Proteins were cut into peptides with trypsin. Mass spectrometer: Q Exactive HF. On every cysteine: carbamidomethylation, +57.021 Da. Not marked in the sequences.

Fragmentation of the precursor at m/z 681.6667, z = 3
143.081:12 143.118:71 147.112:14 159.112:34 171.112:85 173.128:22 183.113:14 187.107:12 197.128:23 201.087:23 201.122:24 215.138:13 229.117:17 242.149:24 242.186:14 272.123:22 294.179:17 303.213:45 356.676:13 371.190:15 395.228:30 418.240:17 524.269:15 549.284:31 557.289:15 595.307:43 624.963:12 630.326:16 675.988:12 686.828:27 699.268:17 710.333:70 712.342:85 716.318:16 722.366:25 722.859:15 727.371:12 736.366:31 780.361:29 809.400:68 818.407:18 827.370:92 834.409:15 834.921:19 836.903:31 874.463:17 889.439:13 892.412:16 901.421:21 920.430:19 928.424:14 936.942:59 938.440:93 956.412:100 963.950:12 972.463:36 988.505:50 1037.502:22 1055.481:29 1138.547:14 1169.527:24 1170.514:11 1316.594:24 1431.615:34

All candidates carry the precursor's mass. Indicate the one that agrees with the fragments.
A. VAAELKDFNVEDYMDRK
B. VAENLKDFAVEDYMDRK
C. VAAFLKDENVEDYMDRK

VAAELKDFNVEDYMDRK (A).

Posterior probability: 99%
Assigned peaks:
143.081,int(AA)
143.118,a2
147.112,y1
171.112,b2
201.087,int(AE)
201.122,int(VE-CO)
229.117,int(VE)
242.149,b3
242.186,int(LK)
272.123,int(AAE)
303.213,y2
356.676,y5++
371.190,b4
418.240,y3
549.284,y4
624.963,y15+++
675.988,precursor-NH3+++
712.342,y5
716.318,y11++
780.361,y12++
827.370,y6
836.903,y13++
874.463,b8
892.412,y14-H2O++
901.421,y14++
928.424,y15-NH3++
936.942,y15++
956.412,y7
963.950,y16-NH3++
972.463,y16++
988.505,b9
1055.481,y8
1169.527,y9
1316.594,y10
1431.615,y11